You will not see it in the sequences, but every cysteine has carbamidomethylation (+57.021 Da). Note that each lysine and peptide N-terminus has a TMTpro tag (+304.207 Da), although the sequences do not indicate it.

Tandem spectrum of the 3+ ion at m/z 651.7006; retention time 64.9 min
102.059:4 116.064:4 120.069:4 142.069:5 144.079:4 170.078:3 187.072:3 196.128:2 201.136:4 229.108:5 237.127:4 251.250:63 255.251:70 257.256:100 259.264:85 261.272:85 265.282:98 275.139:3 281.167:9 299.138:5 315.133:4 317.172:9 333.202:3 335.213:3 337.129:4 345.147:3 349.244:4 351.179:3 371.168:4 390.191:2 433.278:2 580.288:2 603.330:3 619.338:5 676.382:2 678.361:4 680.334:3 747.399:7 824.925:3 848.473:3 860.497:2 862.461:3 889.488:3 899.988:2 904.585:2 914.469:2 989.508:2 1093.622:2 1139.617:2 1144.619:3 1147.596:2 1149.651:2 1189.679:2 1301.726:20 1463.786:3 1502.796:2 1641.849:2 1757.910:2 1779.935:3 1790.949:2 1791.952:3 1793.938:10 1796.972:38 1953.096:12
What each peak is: b1 at 433.278, b3 at 619.338, b4 at 747.399, y4-NH3 at 848.473, b6 at 989.508, y6 at 1093.622, y7-NH3 at 1189.679, y9 at 1463.786, y10-H2O at 1502.796, precursor at 1953.096
Candidate: QGEQLEVEKER
Certainty: probable, 90%
PTMs: only the fixed ones; Precursor error: -1.2 ppm; Bond coverage: 6 of 10; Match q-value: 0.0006; Stretches of unproven order: V7-R11

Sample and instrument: The origin of the sample is Cricetulus griseus. Sample conditions: run type: fraction series; strain: CHO-K1 GS; material: cells; extract: tryptic peptides, high pH reversed-phase fraction; fraction: fraction 1. Peptides were generated by digestion with trypsin. Source instrument: timsTOF Pro.